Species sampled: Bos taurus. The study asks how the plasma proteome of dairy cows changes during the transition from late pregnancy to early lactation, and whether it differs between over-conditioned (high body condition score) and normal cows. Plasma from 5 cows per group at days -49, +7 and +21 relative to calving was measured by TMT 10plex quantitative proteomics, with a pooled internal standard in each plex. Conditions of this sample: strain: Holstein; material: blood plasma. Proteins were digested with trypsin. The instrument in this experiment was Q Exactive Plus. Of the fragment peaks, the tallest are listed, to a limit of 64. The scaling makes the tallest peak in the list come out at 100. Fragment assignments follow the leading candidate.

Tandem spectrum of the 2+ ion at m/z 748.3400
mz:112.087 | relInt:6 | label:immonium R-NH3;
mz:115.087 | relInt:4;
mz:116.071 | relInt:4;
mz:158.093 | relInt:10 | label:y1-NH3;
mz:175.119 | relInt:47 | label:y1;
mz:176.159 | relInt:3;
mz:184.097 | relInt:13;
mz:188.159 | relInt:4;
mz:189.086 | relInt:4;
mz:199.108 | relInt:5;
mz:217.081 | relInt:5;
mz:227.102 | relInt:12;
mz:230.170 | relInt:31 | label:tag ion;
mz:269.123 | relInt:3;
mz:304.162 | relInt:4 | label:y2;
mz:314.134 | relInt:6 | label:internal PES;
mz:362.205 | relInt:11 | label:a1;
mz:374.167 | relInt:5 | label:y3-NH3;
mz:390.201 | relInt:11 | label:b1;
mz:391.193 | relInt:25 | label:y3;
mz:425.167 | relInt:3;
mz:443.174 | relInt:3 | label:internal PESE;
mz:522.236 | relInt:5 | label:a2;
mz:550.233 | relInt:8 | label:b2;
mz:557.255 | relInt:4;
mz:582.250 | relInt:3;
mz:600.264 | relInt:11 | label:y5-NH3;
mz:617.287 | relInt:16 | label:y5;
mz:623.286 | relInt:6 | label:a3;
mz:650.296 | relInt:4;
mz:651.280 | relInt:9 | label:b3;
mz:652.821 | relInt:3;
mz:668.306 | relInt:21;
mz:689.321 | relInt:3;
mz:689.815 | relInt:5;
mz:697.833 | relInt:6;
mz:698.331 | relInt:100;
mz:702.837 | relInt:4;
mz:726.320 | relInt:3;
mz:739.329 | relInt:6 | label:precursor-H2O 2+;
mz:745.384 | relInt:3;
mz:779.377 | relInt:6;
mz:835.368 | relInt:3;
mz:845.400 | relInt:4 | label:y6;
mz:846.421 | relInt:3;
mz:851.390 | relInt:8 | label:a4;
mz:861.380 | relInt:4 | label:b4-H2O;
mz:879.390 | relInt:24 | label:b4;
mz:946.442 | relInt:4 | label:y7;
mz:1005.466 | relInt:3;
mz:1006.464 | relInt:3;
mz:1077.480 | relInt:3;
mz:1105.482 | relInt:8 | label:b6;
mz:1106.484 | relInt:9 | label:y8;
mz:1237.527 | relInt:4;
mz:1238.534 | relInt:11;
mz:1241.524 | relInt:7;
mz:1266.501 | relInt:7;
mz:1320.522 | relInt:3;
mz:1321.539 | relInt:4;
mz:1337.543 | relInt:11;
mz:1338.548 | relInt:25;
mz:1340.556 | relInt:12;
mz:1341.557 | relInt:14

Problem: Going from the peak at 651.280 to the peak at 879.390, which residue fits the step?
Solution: It works out to 228.110, which fits lysine (K) with succinylation (residue mass 228.111).

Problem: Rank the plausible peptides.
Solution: (+229.16)-C(+57.02)C(+57.02)TK(+100.02)PESER (fairly confident)

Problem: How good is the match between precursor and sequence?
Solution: +0.6 ppm, based on a calculated m/z of 748.3396.